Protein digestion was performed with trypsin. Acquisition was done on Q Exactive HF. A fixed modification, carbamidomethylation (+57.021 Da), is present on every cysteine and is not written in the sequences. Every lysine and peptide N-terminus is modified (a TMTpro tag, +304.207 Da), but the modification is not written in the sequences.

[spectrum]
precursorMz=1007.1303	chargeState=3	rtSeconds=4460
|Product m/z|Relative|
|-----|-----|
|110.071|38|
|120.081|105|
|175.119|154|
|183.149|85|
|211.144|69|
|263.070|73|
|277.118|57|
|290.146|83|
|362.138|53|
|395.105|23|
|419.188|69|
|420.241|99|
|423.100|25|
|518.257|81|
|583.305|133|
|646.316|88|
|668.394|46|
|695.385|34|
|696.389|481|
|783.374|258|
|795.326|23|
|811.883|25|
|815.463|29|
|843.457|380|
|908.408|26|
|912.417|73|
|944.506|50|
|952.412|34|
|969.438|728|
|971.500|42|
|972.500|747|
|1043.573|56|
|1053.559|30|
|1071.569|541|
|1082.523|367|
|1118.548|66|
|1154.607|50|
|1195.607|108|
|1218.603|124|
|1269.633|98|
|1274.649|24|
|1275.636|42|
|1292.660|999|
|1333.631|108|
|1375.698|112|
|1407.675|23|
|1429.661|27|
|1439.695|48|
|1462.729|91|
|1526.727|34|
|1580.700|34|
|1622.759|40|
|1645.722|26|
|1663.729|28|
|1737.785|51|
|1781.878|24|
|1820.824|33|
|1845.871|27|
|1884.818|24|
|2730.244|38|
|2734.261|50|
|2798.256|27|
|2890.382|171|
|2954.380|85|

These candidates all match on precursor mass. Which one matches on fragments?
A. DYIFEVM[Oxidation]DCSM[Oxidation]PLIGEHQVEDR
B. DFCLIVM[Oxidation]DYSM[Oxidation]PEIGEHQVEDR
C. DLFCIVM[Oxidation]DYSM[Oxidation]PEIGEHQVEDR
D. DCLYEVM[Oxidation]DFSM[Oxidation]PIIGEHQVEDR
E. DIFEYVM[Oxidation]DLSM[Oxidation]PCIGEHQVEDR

A. Count of matched b and y ions: 23 for A, 11 for B, 11 for C, 16 for D and 15 for E.

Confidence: high
Fragment annotation: 110.071 [imm H] | 120.081 [imm F] | 175.119 [y1] | 183.149 [int(PL-CO)] | 211.144 [int(PL)] | 263.070 [int(M[Oxidation]D)] | 277.118 [int(FE)] | 290.146 [y2] | 362.138 [int(VM[Oxidation]D)] | 395.105 [int(CSM[Oxidation])] | 419.188 [y3] | 420.241 [b1] | 423.100 [int(M[Oxidation]DC)] | 518.257 [y4] | 583.305 [b2] | 646.316 [y5] | 668.394 [a3] | 696.389 [b3] | 783.374 [y6] | 815.463 [a4] | 843.457 [b4] | 912.417 [y7] | 944.506 [a5] | 952.412 [y8-NH3] | 969.438 [y8] | 972.500 [b5] | 1043.573 [a6] | 1053.559 [b6-H2O] | 1071.569 [b6] | 1082.523 [y9] | 1154.607 [b7-CH4SO] | 1195.607 [y10] | 1218.603 [b7] | 1269.633 [b8-CH4SO] | 1274.649 [y11-H2O] | 1275.636 [y11-NH3] | 1292.660 [y11] | 1333.631 [b8] | 1375.698 [y12-CH4SO] | 1429.661 [b9-CH4SO] | 1439.695 [y12] | 1462.729 [y13-CH4SO] | 1526.727 [y13] | 1580.700 [b10] | 1622.759 [y14-CH4SO] | 1663.729 [b11-CH4SO] | 1737.785 [y15-CH4SO] | 1884.818 [y16-CH4SO] | 2730.244 [b20]